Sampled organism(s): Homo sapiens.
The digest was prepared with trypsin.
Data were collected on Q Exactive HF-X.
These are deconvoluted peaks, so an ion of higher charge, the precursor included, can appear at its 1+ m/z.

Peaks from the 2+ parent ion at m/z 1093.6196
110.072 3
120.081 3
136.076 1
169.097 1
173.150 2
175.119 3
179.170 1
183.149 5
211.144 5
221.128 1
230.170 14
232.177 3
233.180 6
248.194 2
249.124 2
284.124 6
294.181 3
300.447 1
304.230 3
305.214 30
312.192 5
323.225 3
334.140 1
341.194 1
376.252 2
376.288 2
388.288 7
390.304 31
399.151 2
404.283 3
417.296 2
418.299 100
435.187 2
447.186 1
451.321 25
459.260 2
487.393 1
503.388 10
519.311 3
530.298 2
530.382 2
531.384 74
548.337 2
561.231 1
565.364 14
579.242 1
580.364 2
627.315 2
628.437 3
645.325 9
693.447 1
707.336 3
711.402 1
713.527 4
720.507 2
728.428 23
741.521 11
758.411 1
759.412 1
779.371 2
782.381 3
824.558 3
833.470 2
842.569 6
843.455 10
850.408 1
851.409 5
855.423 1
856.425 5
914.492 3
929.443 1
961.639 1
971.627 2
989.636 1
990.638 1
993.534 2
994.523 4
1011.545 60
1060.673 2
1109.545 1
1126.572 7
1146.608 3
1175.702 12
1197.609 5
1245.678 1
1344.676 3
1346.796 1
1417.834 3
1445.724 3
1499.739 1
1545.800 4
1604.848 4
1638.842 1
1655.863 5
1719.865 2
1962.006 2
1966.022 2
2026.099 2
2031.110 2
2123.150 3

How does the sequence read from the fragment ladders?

Precursor neutral mass is 2185.225 Da (m/z 1093.6196, charge state 2+).

y ions: C-terminus first, starting mass water plus a proton (19.018):
y1 451.321: +432.303 = K(+304.21)
y2 565.364: +114.043 = N
y3 728.428: +163.064 = Y
y4 843.455: +115.027 = D
y5 914.492: +71.037 = A
y6 1011.545: +97.053 = P
y7 1126.572: +115.027 = D
y8 1197.609: +71.037 = A
y9 1344.676: +147.067 = F
y10 1445.724: +101.048 = T
y12 1655.863: +210.139 = maybe L/I + P; order not shown
Final y -> MH+: 530.37 = a gap consistent with L/I + L/I, after taking off the terminal +304.21

b ions in order from the N-terminus, measured from a proton (1.007):
b1 418.299: +417.292 = L/I with the terminal +304.21
b2 531.384: +113.085 = L/I
b3 628.437: +97.053 = P
b4 741.521: +113.084 = L/I
b5 842.569: +101.048 = T
b6 989.636: +147.067 = F
b7 1060.673: +71.037 = A
b8 1175.702: +115.029 = D

The peptide matched here is [+304.2071]-LLPLTFADPADYNK[+304.2071]; its mass is calculated as 2185.228 Da. The mass differences alone cannot distinguish L from I.

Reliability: 99%
Ions assigned: y1 at 451.321, y2 at 565.364, y3 at 728.428, y4 at 843.455, y5 at 914.492, y6 at 1011.545, y7 at 1126.572, y8 at 1197.609, y9 at 1344.676, y10 at 1445.724, y12 at 1655.863, b1 at 418.299, b2 at 531.384, b3 at 628.437, b4 at 741.521, b5 at 842.569, b6 at 989.636, b7 at 1060.673, b8 at 1175.702, y2-NH3 at 548.337, y3-NH3 at 711.402, y6-H2O at 993.534, y6-NH3 at 994.523, y7-NH3 at 1109.545, y12-NH3 at 1638.842, b5-H2O at 824.558, b6-H2O at 971.627, a1 at 390.304, a2 at 503.388, a4 at 713.527, a6 at 961.639, PA internal at 169.097, LP-CO internal at 183.149, LP internal at 211.144, TF-CO internal at 221.128, TF internal at 249.124, ADP internal at 284.124, PLT-H2O internal at 294.181, PLT internal at 312.192, FAD internal at 334.140, DPAD internal at 399.151, TFAD internal at 435.187, PADY internal at 447.186, PLTF internal at 459.260, PLTFA internal at 530.298, PADYN internal at 561.231, PLTFAD internal at 645.325, imm F at 120.081, imm Y at 136.076, whole tag at 305.214, b6 13C at 990.638